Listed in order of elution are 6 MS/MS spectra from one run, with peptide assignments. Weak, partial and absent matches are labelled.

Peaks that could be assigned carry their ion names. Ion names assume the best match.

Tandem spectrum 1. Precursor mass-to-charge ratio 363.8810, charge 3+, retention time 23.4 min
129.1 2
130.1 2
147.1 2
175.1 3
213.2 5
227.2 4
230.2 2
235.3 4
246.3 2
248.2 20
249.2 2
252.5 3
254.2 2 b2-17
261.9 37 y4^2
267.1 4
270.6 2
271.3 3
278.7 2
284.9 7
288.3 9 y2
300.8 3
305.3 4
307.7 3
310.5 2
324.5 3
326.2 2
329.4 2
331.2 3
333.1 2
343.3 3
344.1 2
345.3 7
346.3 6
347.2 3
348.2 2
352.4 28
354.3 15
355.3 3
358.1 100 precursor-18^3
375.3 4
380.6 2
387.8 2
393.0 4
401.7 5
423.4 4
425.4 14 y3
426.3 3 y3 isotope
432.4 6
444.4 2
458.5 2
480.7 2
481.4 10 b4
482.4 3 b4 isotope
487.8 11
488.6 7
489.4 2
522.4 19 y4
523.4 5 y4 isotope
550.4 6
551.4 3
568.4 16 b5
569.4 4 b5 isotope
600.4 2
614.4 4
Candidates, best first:
* NRPLSPHLR, probability 0.99
Intensity explained: 49%; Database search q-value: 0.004

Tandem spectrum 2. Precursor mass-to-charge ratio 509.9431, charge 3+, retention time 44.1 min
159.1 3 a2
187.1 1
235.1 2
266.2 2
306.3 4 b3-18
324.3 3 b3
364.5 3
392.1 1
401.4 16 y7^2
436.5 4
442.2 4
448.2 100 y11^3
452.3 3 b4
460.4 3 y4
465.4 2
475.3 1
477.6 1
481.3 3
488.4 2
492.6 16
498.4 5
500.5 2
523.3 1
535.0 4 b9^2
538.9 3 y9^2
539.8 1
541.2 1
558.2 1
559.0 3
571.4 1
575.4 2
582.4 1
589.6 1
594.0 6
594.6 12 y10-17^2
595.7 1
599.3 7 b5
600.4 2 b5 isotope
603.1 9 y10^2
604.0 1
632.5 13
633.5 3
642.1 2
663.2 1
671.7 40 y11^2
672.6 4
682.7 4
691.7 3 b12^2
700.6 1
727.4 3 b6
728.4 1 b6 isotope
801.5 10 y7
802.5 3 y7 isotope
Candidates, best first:
* SVHQFKPEDITVK, probability 0.99
Intensity explained: 70%; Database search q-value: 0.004

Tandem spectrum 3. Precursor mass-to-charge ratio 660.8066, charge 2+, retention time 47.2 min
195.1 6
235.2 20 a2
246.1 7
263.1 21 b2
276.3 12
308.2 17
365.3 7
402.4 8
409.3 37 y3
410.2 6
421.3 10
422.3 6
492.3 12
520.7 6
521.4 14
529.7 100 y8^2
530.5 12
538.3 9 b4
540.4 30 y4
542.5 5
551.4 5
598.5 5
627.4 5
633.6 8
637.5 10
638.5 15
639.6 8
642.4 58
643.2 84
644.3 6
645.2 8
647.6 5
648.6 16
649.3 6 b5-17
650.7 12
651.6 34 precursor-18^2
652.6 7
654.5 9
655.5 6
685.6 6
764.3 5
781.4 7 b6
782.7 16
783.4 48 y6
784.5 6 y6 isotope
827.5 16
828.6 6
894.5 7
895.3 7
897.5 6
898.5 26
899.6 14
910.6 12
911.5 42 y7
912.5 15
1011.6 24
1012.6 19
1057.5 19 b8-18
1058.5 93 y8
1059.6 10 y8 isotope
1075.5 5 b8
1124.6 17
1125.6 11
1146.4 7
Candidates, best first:
* YVFQQN[Deamidated]MYAR, probability 0.65
* YVFQQ[Deamidated]NMYAR, probability 0.30
These differ only in where the modification sits.

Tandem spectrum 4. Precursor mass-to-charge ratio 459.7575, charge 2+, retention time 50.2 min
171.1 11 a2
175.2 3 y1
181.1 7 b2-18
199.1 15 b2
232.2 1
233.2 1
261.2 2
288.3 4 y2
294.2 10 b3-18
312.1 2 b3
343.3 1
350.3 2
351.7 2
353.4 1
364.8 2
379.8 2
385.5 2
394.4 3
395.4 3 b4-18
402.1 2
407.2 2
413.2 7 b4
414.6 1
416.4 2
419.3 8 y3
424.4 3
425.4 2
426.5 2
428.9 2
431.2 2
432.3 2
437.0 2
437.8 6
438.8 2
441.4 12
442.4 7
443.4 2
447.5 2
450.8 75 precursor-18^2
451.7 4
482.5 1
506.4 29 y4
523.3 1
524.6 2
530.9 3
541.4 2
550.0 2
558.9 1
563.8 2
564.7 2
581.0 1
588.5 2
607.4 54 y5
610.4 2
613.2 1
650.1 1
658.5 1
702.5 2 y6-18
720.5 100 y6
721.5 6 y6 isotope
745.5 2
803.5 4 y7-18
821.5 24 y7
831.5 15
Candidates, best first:
* PTLTSMLR, probability 0.99
Intensity explained: 75%; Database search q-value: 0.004

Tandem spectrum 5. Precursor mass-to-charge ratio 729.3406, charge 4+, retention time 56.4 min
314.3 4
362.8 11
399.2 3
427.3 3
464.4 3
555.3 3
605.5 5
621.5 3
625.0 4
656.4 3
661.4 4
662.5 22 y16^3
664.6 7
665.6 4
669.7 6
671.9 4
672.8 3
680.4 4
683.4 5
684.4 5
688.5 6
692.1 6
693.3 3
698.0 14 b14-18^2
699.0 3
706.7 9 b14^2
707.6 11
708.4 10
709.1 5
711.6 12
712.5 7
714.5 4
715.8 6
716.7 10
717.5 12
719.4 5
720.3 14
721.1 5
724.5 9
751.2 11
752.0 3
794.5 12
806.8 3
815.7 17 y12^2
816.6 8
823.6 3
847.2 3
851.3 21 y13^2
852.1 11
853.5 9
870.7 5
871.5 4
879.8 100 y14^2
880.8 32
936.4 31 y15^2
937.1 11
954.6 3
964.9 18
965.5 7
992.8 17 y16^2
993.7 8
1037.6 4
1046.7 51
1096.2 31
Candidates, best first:
* DGKDGQKAELLGAEYQM[Oxidation]HTVSN[Deamidated]YWR picked at isotope +1, probability 0.50
* DGKDGQKAELLGAEYQ[Deamidated]M[Oxidation]HTVSNYWR picked at isotope +1, probability 0.10

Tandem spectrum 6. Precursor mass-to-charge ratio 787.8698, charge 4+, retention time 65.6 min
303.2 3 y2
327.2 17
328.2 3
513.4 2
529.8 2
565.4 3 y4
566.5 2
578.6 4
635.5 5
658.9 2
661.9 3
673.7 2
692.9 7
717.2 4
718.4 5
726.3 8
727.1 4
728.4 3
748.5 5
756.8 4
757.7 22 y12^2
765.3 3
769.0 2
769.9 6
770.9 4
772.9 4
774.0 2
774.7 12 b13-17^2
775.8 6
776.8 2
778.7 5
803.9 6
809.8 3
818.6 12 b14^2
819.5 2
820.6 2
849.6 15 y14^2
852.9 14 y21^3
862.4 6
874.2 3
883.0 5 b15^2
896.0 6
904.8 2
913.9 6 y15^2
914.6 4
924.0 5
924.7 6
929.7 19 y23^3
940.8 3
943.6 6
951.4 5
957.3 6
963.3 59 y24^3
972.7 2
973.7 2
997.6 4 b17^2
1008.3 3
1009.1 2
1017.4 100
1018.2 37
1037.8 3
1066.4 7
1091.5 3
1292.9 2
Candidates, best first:
* NFTTEFPEDKIELAEDNPHNLEFN[Deamidated]QR, probability 0.75
* NFTTEFPEDKIELAEDNPHN[Deamidated]LEFNQR, probability 0.10
* NFTTEFPEDKIELAEDNPHNLEFNQ[Deamidated]R, probability 0.05
These differ only in where the modification sits.

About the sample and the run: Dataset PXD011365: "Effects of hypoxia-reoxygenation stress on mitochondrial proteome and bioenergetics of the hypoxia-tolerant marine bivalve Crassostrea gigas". This one is from Magallana gigas. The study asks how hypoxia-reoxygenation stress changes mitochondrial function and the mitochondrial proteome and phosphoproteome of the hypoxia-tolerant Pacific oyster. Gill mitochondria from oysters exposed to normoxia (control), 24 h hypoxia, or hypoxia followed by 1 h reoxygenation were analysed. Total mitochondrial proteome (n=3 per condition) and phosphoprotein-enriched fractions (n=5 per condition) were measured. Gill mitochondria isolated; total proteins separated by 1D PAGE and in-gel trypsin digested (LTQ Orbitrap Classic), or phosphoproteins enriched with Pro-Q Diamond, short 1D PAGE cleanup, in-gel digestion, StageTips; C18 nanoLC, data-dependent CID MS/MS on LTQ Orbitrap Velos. Conditions of this sample: material: gill mitochondria. Enzymatic digestion was performed using trypsin. The data were collected using CID fragmentation. Expect fragment mass errors of up to 0.5 m/z.